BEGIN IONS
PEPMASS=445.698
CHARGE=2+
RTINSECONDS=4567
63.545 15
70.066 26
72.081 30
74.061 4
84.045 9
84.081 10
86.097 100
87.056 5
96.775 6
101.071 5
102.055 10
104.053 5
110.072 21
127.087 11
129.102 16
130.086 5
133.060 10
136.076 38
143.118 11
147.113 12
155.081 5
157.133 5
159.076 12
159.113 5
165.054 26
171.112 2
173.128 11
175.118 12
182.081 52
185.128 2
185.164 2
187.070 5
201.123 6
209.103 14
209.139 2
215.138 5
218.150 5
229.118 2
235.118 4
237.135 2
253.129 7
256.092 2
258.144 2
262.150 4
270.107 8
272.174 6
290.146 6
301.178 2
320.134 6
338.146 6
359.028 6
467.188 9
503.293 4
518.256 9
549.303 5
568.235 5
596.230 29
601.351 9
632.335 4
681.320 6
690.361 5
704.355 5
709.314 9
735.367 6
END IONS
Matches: {"HAEEELY": 0.90}
Calculated monoisotopic mass: 889.3818 Da
Backbone bonds with an ion: 5 of 6
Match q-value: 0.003
Peptide ends: one end was not made by the enzyme
Order not fixed by the main ion series: H1-A2
Identified fragments: 182.081 (y1), 209.103 (b2), 338.146 (b3), 467.188 (b4), 596.230 (b5), 709.314 (b6), 320.134 (b3-H2O), 568.235 (a5), 681.320 (a6), 84.045 (immonium E-H2O), 86.097 (immonium L/I), 102.055 (immonium E), 110.072 (immonium H), 136.076 (immonium Y)

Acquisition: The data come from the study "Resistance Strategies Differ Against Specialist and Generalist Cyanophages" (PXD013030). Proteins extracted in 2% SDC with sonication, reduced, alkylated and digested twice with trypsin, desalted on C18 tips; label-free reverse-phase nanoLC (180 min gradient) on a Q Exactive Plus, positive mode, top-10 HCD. The peptides come from proteins digested with trypsin. Peptide fragmentation: HCD.